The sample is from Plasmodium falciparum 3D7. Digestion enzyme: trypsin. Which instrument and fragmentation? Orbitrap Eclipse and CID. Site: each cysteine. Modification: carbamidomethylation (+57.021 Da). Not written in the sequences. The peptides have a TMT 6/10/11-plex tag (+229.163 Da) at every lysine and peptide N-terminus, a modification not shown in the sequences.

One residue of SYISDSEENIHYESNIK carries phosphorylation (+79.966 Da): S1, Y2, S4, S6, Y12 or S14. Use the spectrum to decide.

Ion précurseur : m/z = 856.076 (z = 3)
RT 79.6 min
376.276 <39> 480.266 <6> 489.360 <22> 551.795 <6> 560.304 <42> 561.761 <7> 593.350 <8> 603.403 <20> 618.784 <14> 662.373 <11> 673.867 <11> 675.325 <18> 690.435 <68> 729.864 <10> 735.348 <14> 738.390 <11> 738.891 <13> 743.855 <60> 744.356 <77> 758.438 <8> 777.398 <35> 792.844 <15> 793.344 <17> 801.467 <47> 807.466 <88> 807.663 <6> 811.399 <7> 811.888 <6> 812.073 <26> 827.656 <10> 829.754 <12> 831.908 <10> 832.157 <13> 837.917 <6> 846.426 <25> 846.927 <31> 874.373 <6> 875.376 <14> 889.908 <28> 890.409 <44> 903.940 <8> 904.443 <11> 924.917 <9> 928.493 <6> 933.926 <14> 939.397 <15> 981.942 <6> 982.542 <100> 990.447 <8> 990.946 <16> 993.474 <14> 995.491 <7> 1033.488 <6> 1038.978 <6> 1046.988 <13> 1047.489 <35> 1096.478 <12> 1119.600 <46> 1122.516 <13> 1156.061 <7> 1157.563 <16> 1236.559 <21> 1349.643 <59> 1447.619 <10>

The peptide is SYIS[Phospho]DSEENIHYESNIK, with the modification on S4. What is seen for b2 at 480.266 and b3 at 593.350 fits S4 and does not fit Y2. The fragment evidence, y12++ at 846.426, b5 at 875.376 and y13++ at 903.940, agrees with S4 but not with S6. What is seen for b2 at 480.266 and b3 at 593.350 fits S4 and does not fit S1.

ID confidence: 0.98
Annotation:
982.542	y6
744.356	b11-H3PO4++ 13C
690.435	y4
743.855	b11-H3PO4++
1349.643	b10-H3PO4
801.467	y5-H2O
1119.600	y7
890.409	b13-H3PO4++ 13C
560.304	y7++
376.276	y1
777.398	b5-H3PO4
846.927	y12++ 13C
889.908	b13-H3PO4++
846.426	y12++
489.360	y2
1236.559	b9-H3PO4
603.403	y3
793.344	b11++ 13C
990.946	b15-H3PO4++ 13C
792.844	b11++
993.474	b7-H3PO4
875.376	b5
1122.516	b8-H3PO4
738.891	y10++ 13C
1046.988	b16-H3PO4++
662.373	b4-H3PO4
738.390	y10++
673.867	y9++
904.443	y13++ 13C
1447.619	b10
593.350	b3
903.940	y13++
990.447	b15-H3PO4++
837.917	y12-NH3++
480.266	b2
874.373	b12++
551.795	y7-NH3++